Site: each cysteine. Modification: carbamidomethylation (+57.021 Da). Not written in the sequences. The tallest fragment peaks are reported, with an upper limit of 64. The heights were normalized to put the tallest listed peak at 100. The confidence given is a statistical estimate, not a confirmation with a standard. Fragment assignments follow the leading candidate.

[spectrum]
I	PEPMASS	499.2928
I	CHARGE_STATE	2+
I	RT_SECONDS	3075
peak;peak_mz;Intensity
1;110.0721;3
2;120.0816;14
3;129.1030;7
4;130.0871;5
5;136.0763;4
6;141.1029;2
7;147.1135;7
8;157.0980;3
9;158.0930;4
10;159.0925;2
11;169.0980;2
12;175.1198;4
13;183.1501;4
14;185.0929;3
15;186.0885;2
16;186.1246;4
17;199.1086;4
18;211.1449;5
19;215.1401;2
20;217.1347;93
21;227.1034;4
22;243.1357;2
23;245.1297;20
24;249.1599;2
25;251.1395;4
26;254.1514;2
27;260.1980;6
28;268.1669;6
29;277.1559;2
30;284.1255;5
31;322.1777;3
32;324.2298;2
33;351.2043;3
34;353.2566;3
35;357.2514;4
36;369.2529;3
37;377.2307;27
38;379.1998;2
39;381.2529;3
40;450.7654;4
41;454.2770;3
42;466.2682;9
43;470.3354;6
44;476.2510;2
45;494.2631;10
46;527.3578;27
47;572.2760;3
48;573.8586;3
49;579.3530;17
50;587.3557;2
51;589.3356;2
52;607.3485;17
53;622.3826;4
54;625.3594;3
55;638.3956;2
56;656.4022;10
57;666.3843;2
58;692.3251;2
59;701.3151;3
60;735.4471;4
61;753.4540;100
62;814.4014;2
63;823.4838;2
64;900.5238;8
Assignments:
147.1135  y1
260.1980  y2
470.3354  y4
527.3578  y5
656.4022  y6
753.4540  y7
377.2307  y7++
900.5238  y8
450.7654  y8++
245.1297  b2
129.1030  y1-H2O
130.0871  y1-NH3
638.3956  y6-H2O
735.4471  y7-H2O
217.1347  a2
183.1501  internal PL-CO
199.1086  internal PE-CO
211.1449  internal PL
227.1034  internal PE
268.1669  internal GPL
284.1255  internal PEG
324.2298  internal PLL
381.2529  internal GPLL
494.2631  internal PEGPL
607.3485  internal PEGPLL
120.0816  immonium F
Top candidate: PFPEGPLLK
Reliability: firm, 99%
Mods: none; Formula: C49H76N10O12; Theoretical neutral mass: 996.5644 Da; Precursor error: +6.6 ppm; Cleavages seen: 7 of 8; Protein: ATPase family gene 2 protein homolog B (AFG2B, Q9BVQ7); Protein positions: 7-15; Species: Homo sapiens; Observed mass: 996.571 Da; Residues the ladder does not order: P6-L7

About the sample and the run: The sample was sourced from Homo sapiens. Frag. method: HCD.